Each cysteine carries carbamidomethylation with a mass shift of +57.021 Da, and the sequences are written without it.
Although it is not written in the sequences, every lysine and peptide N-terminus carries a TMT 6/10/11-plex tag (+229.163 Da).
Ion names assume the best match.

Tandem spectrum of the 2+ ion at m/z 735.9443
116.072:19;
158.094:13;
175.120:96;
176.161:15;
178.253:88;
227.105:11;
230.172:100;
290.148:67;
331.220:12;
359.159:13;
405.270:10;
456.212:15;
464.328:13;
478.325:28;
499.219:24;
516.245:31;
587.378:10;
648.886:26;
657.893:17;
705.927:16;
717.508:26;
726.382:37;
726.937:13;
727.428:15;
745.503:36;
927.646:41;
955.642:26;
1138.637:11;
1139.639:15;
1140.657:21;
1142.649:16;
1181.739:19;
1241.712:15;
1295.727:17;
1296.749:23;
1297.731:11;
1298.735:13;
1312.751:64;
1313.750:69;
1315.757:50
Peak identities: 158.094 [y1-NH3]; 175.120 [y1]; 227.105 [int(PE)]; 230.172 [cleaved tag]; 290.148 [y2]; 331.220 [b1]; 478.325 [b5^2+]; 499.219 [y4-NH3]; 516.245 [y4]; 648.886 [b8^2+]; 717.508 [a3]; 726.382 [y6]; 726.937 [parent-H2O^2+]; 727.428 [parent-NH3^2+]; 745.503 [b3]; 927.646 [a5]; 955.642 [b5]; 1140.657 [y8]; 1181.739 [b7]
Possible peptides: {"TGKPIPEDR": "firm, 98%"}
PTMs: only the fixed ones; Elemental formula: C59[13C]8H113N15[15N]2O19; Theoretical neutral mass: 1469.8608 Da; Mass error: +9.0 ppm; Matched intensity: 55%; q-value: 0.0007; Source protein: Phenylalanine--tRNA ligase beta subunit (pheT, B8G0L9); Protein positions: 751-759; Species: Desulfitobacterium hafniense; Observed mass: 1469.874 Da; Specificity: one end was not made by the enzyme; Residues the ladder does not order: G2-K3, P4-I5, P6-E7

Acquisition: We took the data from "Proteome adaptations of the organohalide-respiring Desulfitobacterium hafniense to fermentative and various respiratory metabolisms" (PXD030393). This one is from Desulfitobacterium hafniense DCB-2. Sample details: strain: DCB-2; material: cells; extract: OFF-Gel peptide fraction; fraction: 07. The digestion used trypsin. The instrument in this experiment was Orbitrap Fusion Lumos; ions were fragmented by HCD.